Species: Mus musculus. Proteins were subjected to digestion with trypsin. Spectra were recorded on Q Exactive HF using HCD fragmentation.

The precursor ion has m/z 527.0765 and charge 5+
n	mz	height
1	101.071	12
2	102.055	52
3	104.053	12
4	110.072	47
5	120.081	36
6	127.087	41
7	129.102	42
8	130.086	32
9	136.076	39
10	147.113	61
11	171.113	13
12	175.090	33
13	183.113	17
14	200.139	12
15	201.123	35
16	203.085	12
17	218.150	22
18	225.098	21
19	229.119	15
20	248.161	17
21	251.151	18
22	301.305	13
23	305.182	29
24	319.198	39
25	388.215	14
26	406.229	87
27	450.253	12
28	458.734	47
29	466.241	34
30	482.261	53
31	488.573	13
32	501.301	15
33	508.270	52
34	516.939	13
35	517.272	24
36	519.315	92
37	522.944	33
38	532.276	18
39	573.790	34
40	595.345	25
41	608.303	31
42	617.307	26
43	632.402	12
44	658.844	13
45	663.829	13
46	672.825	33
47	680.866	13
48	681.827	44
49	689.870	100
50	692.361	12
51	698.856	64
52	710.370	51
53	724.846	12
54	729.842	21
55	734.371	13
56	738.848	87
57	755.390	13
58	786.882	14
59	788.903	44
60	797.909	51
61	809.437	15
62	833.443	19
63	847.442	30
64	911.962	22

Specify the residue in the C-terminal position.
Lysine, symbol K.

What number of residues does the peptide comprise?
Number of residues: 23.

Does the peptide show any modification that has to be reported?
None.

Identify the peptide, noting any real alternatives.
IHAREIFDSRGNPTVEVDLYTAK, 0.99

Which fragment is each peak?
102.06 -> imm(E); 110.07 -> imm(H); 120.08 -> imm(F); 129.10 -> y1-18; 130.09 -> y1-17; 136.08 -> imm(Y); 147.11 -> y1; 200.14 -> y2-18; 201.12 -> y2-17; 218.15 -> y2; 251.15 -> b2; 319.20 -> y3; 466.24 -> b12^3; 482.26 -> y4; 532.28 -> b14^3; 595.35 -> y5; 692.36 -> y6-18; 698.86 -> b12^2; 710.37 -> y6; 788.90 -> b14-18^2; 797.91 -> b14^2; 809.44 -> y7; 847.44 -> b15^2; 911.96 -> b16^2
Another precursor seems to contribute: HSVEVQVHVMSENILTGTK (4+), giving 225.10 -> b2; 248.16 -> y2; 305.18 -> y3; 406.23 -> y4; 519.32 -> y5; 632.40 -> y6